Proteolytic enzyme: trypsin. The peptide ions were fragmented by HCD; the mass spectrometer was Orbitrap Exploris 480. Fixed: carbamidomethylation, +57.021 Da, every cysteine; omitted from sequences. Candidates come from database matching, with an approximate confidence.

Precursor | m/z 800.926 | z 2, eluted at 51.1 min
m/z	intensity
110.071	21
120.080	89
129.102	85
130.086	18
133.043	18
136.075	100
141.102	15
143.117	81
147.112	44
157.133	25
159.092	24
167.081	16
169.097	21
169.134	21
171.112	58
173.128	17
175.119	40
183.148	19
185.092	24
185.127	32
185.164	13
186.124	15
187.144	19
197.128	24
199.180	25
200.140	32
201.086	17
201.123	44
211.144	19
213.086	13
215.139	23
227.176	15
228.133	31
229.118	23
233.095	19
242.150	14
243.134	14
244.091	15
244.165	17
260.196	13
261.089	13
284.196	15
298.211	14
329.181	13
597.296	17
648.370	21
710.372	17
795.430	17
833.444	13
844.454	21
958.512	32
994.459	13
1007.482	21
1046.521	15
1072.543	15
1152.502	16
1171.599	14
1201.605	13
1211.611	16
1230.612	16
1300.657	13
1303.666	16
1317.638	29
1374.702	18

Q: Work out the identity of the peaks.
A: 147.112 [y1], 648.370 [y6], 795.430 [y7], 958.512 [y8], 1072.543 [y9], 1230.612 [y11], 1317.638 [y12], 171.112 [b2], 284.196 [b3], 129.102 [y1-H2O], 130.086 [y1-NH3], 143.117 [a2], 120.080 [imm F], 136.075 [imm Y]

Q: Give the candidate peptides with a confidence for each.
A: GILSSANYFGTMLVK 0.98